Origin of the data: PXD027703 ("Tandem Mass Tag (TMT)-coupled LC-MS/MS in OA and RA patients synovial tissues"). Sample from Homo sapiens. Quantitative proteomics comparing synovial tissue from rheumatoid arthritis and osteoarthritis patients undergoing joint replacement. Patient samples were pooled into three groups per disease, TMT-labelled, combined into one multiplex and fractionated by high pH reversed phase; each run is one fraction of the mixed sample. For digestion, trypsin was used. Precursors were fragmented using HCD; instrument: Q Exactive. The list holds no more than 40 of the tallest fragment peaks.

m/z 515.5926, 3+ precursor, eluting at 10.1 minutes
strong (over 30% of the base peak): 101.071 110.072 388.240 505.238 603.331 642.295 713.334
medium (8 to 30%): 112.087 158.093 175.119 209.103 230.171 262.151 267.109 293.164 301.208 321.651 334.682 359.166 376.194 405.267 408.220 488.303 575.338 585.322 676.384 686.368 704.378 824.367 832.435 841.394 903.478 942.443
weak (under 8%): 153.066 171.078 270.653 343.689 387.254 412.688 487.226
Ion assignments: 101.071 Imm-Q, 110.072 Imm-H, 112.087 Imm-R-NH3, 158.093 y1-NH3, 175.119 y1, 209.103 int(AH), 230.171 tag ion, 262.151 y2, 267.109 int(HE), 301.208 b1, 321.651 y5++, 359.166 y3-NH3, 376.194 y3, 388.240 b2, 412.688 y7-NH3++, 487.226 y4-H2O, 488.303 a3, 505.238 y4, 575.338 a4, 585.322 b4-H2O, 603.331 b4, 642.295 y5, 676.384 a5, 686.368 b5-H2O, 704.378 b5, 713.334 y6, 824.367 y7-NH3, 832.435 b6, 841.394 y7, 903.478 b7, 942.443 y8
Likeliest peptide: [TMT6plex]-ASQSTQAHENSR
Confidence in the match: very high, 99%
Chemical formula: C58[13C]4H102N21[15N]O24
Calculated mass: 1543.7542 Da
Error: +1.2 ppm
Protein: Coronin-7 (CORO7, P57737)
Position in protein: 203-214
Precursor neutral mass: 1543.756 Da